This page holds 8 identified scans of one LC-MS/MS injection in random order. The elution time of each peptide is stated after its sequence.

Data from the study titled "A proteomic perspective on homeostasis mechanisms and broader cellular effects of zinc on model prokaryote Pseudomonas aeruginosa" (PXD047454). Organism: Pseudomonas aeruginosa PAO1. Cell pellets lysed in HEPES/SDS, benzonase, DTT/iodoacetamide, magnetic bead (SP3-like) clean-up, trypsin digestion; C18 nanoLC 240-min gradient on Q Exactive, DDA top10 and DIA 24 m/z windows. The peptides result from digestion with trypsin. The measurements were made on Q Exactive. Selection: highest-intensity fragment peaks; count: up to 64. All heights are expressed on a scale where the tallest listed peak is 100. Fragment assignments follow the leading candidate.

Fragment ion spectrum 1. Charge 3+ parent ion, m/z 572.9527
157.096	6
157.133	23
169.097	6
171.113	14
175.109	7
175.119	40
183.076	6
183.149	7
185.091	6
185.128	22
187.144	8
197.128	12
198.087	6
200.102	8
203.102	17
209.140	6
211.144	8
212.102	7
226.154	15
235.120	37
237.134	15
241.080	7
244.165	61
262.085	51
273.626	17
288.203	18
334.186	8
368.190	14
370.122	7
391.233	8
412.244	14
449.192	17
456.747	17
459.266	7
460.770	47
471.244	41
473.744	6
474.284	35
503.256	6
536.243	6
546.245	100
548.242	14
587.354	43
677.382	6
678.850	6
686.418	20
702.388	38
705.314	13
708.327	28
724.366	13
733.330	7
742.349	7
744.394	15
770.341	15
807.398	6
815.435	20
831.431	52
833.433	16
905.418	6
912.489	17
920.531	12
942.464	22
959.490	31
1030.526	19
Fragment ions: b3-CH4SO (198.087); y2-H2O (226.154); y2 (244.165); b3 (262.085); internal-PHV (334.186); b5-CH4SO (368.190); y3 (391.233); y7 2+ (412.244); y8 2+ (460.770); y5 (587.354); y12 2+ (678.850); y6 (686.418); y8 (920.531)
Top candidate: GGM(+15.99)VAYSDPHVPVFPK
Reliability: high
Also possible: none found
RT (min): 105.6

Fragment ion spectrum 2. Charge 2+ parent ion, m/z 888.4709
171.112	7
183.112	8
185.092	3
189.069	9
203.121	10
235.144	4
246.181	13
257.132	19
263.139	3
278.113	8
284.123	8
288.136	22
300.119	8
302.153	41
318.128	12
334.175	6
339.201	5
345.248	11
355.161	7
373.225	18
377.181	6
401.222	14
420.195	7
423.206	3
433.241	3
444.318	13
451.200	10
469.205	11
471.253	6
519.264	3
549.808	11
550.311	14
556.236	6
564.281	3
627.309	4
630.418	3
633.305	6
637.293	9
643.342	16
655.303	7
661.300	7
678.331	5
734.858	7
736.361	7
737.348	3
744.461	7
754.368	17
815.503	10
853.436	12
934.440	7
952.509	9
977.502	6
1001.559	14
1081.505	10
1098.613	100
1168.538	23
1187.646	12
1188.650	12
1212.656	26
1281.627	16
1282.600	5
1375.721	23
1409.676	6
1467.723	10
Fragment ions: b2 (171.112); internal-GM (189.069); internal-VY-CO (235.144); y2 (246.181); internal-VY (263.139); internal-YN (278.113); internal-PGE (284.123); internal-GMV (288.136); b3 (302.153); y3 (345.248); internal-PGEA (355.161); a4 (373.225); internal-VYN (377.181); b4 (401.222); y4 (444.318); internal-GMVY (451.200); internal-PGEAN (469.205); y11 2+ (549.808); y11 2+ M+1 (550.311); internal-PGEANS (556.236); b5 (564.281); y6 (630.418); b6-NH3 (661.300); b6 (678.331); y7 (744.461); y8 (815.503); y10 (1001.559); y11 (1098.613); y12 (1212.656); y13 (1375.721)
Top candidate: IGMVYNPGEANSVVVVK
Reliability: high
Also possible: none found
RT (min): 123.9

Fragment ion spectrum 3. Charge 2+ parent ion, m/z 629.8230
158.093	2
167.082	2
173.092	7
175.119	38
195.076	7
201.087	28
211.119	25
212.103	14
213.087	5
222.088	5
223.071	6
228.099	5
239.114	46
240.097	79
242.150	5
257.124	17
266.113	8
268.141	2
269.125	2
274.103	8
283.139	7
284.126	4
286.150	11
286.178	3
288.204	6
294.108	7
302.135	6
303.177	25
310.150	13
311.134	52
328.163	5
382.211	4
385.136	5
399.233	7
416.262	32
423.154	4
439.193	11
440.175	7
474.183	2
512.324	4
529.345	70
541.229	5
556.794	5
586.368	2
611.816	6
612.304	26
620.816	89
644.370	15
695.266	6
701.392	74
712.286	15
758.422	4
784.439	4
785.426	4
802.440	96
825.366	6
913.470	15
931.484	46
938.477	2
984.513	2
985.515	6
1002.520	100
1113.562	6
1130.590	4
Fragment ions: y1-NH3 (158.093); internal-AE-CO (173.092); y1 (175.119); internal-AE (201.087); b2-H2O (239.114); b2-NH3 (240.097); internal-LQ (242.150); b2 (257.124); internal-TGD (274.103); internal-AET-H2O (284.126); y2-NH3 (286.150); internal-AET (302.135); y2 (303.177); b3-H2O (310.150); b3-NH3 (311.134); b3 (328.163); y3-NH3 (399.233); y3 (416.262); b4-H2O (439.193); b4-NH3 (440.175); y4 (529.345); b5-NH3 (541.229); parent-H2O 2+ (620.816); y5 (644.370); y6 (701.392); b7-H2O (712.286); y7 (802.440); b8-H2O (825.366); y8-H2O (913.470); y8 (931.484); y9-H2O (984.513); y9 (1002.520); y10-NH3 (1113.562)
Top candidate: QQAETGDILQR
Reliability: high
Also possible: none found
RT (min): 62.2

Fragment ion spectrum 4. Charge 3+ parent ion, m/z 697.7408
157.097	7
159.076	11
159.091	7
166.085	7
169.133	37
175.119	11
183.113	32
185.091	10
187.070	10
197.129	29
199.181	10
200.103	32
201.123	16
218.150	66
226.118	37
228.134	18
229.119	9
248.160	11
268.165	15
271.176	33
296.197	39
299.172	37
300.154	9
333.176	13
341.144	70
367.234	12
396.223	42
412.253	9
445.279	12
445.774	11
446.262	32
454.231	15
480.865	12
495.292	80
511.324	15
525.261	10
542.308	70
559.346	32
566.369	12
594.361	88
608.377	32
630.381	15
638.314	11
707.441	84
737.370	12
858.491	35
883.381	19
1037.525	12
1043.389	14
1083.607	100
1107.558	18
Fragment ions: internal-DA-CO (159.076); a2 (169.133); internal-DA (187.070); b2 (197.129); internal-AGA (200.103); y2-NH3 (201.123); y2 (218.150); internal-PQ (226.118); internal-VAG (228.134); internal-DL (229.119); internal-PVA (268.165); b3 (296.197); internal-VAGA (299.172); internal-TTP (300.154); y3 (333.176); internal-PQD (341.144); b4 (367.234); internal-PVAGA (396.223); y4 (446.262); internal-PQDL (454.231); b6 (495.292); y10 2+ (542.308); y5 (559.346); a7 (566.369); b7 (594.361); y6 (630.381); b8 (707.441); y8 (858.491); y10 (1083.607)
Top candidate: VPVAGAVIVTTPQDLALLDAK
Reliability: high
Also possible: none found
RT (min): 167.9

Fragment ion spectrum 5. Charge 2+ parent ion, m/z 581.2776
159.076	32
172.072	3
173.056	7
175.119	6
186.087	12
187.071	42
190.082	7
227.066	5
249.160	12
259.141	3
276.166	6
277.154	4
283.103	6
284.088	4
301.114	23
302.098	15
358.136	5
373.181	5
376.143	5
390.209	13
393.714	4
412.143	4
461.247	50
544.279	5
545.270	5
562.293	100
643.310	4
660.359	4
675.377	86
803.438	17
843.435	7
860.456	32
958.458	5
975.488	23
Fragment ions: a2 (159.076); internal-DG (173.056); y1 (175.119); internal-GQ (186.087); b2 (187.071); y2-NH3 (259.141); y2 (276.166); b3-H2O (284.088); internal-DGQ (301.114); b3 (302.098); y3-NH3 (373.181); y3 (390.209); y4 (461.247); y5-H2O (544.279); y5-NH3 (545.270); y5 (562.293); y6 (675.377); y7 (803.438); y8-NH3 (843.435); y8 (860.456); y9-NH3 (958.458); y9 (975.488)
Top candidate: GEDGQLTANTR
Reliability: high
Also possible: none found
RT (min): 28.8

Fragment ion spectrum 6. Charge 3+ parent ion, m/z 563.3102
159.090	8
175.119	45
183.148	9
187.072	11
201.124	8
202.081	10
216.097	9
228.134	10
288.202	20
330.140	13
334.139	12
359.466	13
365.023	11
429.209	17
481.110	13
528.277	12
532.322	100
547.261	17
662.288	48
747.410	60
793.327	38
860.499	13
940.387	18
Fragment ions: y1 (175.119); internal-LS (201.124); b2 (202.081); internal-SQ (216.097); internal-QV (228.134); b3 (330.140); b4 (429.209); b5 (528.277); y4 (532.322); y6 (747.410); y7 (860.499)
Top candidate: NSQVVQATLSQPLFR
Reliability: high
Also possible: none found
RT (min): 136.6

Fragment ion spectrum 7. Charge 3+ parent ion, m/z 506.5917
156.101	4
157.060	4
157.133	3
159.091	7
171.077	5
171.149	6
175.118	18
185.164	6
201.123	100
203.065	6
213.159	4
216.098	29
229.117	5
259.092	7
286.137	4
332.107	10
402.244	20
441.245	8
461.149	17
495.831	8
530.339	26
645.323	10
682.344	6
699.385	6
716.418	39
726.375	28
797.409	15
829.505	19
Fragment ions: immonium W (159.091); y1 (175.118); a2 (201.123); internal-SD (203.065); b2 (229.117); internal-EE (259.092); internal-SDE (332.107); y3 (402.244); internal-SDEE (461.149); y4 (530.339); y10 2+ (645.323); y5-NH3 (699.385); y5 (716.418); y6 (829.505)
Top candidate: DLSDEEIWKLNR
Reliability: high
Also possible: none found
RT (min): 127.3

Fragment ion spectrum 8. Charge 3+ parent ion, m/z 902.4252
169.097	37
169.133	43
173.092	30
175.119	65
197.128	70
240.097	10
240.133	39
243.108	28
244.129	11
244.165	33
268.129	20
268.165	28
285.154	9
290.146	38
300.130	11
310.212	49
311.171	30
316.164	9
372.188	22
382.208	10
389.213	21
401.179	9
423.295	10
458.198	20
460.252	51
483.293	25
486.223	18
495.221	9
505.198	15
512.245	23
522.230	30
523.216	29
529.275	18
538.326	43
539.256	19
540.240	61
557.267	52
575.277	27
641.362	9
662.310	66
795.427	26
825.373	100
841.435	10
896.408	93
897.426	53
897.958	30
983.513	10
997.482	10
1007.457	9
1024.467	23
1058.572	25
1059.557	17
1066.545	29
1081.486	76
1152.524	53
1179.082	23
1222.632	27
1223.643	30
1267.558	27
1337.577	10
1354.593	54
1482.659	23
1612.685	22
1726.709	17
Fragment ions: internal-VP-CO (169.133); y1 (175.119); internal-VP (197.128); internal-NQ (243.108); internal-QGV (285.154); y2 (290.146); internal-NQG (300.130); internal-PVI (310.212); y3-NH3 (372.188); internal-QGVP (382.208); y3 (389.213); b4 (401.179); internal-PVIL (423.295); b5 (458.198); y4 (460.252); internal-LDEQ (486.223); a6 (529.275); internal-PVILD (538.326); b6-H2O (539.256); b6-NH3 (540.240); b6 (557.267); y5 (575.277); y6 (662.310); y7 (825.373); y8 (896.408); y9 (1024.467); y10 (1081.486); y11 (1152.524); y12 (1267.558); y13 (1354.593); y14 (1482.659); y16 (1726.709)
Top candidate: ASNQGVPVILDEQSDAGQAYSDAVDR
Reliability: high
Also possible: none found
RT (min): 135.7